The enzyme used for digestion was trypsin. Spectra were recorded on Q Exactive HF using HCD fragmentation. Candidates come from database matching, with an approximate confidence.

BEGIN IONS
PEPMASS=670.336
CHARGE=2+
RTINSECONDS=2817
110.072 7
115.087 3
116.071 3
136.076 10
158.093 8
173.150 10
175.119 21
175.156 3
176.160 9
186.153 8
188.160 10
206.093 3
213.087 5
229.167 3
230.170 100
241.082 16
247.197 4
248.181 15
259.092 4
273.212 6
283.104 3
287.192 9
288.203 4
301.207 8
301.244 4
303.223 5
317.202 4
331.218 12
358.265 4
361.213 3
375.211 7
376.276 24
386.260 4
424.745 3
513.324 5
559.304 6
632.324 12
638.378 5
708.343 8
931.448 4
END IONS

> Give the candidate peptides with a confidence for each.
* (tmt)-TWDQGNAYR | 0.98

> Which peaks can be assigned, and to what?
- 136.076: Imm-Y
- 158.093: y(1)-NH3+
- 175.119: y(1)+
- 230.170: whole tag
- 303.223: a(1)+
- 331.218: b(1)+
- 632.324: b(3)+
- 708.343: y(6)+
- 931.448: b(6)+

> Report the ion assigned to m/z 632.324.
What appears at m/z 632.324 is b(3)+, namely the first 3 residues (TWD), charge 1+.

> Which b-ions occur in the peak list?
b1, b3 and b6.